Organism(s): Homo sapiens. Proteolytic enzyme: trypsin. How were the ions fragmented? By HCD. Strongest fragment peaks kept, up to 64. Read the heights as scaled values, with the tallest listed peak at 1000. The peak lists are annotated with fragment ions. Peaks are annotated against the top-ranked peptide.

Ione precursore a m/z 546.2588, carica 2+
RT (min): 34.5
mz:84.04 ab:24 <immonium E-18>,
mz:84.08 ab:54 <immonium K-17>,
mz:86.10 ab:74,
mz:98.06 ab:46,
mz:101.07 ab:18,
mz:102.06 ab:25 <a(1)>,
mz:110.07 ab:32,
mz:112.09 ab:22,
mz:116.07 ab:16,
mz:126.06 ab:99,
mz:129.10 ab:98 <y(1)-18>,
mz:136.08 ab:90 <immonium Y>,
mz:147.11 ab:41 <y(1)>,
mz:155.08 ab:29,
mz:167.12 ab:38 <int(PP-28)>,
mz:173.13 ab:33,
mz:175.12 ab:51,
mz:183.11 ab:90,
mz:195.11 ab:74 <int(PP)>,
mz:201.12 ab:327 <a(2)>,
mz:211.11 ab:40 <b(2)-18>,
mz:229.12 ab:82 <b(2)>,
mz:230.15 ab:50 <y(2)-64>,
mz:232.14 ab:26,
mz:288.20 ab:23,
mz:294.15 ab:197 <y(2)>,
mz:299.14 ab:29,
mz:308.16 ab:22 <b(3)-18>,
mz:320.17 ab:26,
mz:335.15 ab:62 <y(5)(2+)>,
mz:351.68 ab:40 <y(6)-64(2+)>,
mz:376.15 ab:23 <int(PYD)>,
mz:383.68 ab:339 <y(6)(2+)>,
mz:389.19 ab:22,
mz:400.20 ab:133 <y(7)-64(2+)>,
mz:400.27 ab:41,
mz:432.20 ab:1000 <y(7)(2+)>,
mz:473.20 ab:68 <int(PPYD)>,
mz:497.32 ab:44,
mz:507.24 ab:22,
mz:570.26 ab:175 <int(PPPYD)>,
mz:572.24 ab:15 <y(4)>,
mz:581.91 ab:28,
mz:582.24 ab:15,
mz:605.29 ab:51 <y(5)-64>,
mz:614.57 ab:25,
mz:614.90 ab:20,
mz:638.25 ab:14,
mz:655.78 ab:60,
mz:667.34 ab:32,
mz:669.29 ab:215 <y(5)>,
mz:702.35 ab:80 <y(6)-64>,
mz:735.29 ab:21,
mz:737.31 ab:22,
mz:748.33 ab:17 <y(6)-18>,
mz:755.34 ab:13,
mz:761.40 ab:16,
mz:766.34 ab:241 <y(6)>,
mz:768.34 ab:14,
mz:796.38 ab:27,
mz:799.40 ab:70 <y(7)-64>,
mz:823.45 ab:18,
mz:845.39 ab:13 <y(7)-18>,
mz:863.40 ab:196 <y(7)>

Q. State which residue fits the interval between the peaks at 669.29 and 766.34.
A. Peak-to-peak difference 97.05; matches proline (P), residue mass 97.05.

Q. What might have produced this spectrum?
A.
- EVPPPYDM(ox)K | 0.99

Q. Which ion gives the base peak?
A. The m/z 432.20 peak is y(7)(2+), meaning the last 7 residues (PPPYDMK), charge 2+.

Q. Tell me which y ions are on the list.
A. y1, y2, y4, y5, y6 and y7.

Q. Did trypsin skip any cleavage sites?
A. There are none.

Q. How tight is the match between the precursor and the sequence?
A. The calculated value is m/z 546.2575, and the resulting error is +2.3 ppm.